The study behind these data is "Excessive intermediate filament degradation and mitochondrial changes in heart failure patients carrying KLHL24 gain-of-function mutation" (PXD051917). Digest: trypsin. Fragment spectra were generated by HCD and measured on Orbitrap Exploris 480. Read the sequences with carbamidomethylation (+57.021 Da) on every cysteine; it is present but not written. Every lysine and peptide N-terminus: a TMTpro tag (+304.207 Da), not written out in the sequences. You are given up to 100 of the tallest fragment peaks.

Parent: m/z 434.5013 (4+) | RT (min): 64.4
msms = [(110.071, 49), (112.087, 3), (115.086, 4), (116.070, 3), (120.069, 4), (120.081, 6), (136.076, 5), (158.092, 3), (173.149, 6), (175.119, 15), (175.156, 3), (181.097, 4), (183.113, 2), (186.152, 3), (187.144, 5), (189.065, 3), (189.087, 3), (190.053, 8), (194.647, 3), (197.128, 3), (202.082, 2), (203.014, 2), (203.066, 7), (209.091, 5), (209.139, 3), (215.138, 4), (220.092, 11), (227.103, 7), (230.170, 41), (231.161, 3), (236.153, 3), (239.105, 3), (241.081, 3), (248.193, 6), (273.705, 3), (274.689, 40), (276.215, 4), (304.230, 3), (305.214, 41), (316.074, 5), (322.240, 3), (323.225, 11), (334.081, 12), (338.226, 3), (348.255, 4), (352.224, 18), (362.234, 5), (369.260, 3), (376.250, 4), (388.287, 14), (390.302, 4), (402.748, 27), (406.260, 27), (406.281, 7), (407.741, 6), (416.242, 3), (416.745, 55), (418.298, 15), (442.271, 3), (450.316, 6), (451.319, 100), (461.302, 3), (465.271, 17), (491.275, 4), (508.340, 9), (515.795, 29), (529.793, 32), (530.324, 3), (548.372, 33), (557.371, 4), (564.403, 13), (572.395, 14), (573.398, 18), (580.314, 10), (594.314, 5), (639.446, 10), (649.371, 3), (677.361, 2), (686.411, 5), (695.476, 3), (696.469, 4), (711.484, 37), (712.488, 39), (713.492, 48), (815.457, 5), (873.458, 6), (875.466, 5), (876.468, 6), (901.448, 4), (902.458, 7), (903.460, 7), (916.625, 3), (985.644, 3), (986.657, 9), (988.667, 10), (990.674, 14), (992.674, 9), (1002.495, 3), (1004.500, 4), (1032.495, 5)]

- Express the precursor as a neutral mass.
  M = (m/z − 1.00728) × 4 = 1733.976 Da.

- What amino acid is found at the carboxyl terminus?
  K, that is, lysine.

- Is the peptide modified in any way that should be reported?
  No, nothing to report.

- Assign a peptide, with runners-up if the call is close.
  RLEEPEEPK
Match probability: 0.99
Other candidates: -

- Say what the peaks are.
  451.319  y1
548.372  y2
274.689  y2²⁺
231.161  b1²⁺
352.224  b3²⁺
416.745  b4²⁺
465.271  b5²⁺
529.793  b6²⁺
594.314  b7²⁺
557.371  b2-NH3
686.411  b3-NH3
815.457  b4-NH3
407.741  b4-H2O²⁺
112.087  imm R-NH3
305.214  tag ion

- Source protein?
  Eukaryotic translation initiation factor 3 subunit J (EIF3J, O75822), residues 98 to 106.